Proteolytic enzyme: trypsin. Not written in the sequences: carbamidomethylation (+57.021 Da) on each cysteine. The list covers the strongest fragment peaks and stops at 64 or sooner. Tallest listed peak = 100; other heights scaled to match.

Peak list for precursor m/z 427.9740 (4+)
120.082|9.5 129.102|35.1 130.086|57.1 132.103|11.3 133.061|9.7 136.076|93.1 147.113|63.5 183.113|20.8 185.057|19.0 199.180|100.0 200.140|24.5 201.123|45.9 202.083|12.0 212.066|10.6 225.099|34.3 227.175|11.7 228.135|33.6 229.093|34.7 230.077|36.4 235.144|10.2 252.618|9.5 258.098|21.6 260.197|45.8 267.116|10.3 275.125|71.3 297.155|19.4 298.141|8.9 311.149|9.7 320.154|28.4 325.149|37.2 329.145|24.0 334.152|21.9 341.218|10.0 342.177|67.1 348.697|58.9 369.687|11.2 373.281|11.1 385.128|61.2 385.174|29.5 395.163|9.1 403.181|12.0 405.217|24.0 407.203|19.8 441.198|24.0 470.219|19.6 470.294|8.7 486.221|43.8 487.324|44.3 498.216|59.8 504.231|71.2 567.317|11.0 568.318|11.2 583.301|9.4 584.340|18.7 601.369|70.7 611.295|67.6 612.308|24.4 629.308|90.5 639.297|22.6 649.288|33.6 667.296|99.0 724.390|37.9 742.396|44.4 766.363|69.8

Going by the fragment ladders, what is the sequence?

The precursor ion at m/z 427.9740 carries charge 4+, so its neutral mass is 1707.867 Da.

In the y series, reading runs from the C-terminus and begins at water plus a proton (19.018):
y1 147.113: +128.095 = K
y2 260.197: +113.084 = L/I
y3 373.281: +113.084 = L/I
y4 487.324: +114.043 = N
y5 601.369: +114.045 = N
MH+ - last y ion: 1107.51 = an unassigned stretch

Here is the b series, read from the N-terminus and starting from a proton (1.007):
b2 275.125: +274.118 = maybe H + H
b3 403.181: +128.056 = Q
b4 504.231: +101.050 = T
b5 667.296: +163.065 = Y
b6 766.363: +99.067 = V

Given the precursor mass, the b ion at 766.363 and the y ion at 601.369 break bonds that are 342.15 apart: an unassigned stretch

Result: [gap 274.118]QTYV[gap 342.15]NNLLK, incomplete where a mass is shown. Read L as L or I.

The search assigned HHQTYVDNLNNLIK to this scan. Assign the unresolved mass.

274.118 Da is HH, whose residues add up to 274.118.
342.15 Da is DNL, whose residues add up to 342.154.
The whole peptide comes to 1707.869 Da, against 1707.867 measured.

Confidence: firm, 99%
Interpreted peaks: 129.102 [y1-H2O]; 130.086 [y1-NH3]; 136.076 [imm(Y)]; 147.113 [y1]; 199.180 [internal-LI-CO]; 200.140 [internal-NL-CO]; 202.083 [internal-DN-CO]; 227.175 [internal-LI]; 228.135 [internal-NL]; 229.093 [internal-NN]; 230.077 [internal-DN]; 252.618 [b4++]; 260.197 [y2]; 275.125 [b2]; 325.149 [b5-H2O++]; 329.145 [internal-VDN]; 334.152 [b5++]; 341.218 [internal-NLI]; 342.177 [internal-NLN]; 373.281 [y3]; 385.174 [b3-H2O]; 403.181 [b3]; 441.198 [b7++]; 470.294 [y4-NH3]; 486.221 [b4-H2O]; 487.324 [y4]; 498.216 [b8++]; 504.231 [b4]; 584.340 [y5-NH3]; 601.369 [y5]; 639.297 [a5]; 649.288 [b5-H2O]; 667.296 [b5]; 766.363 [b6]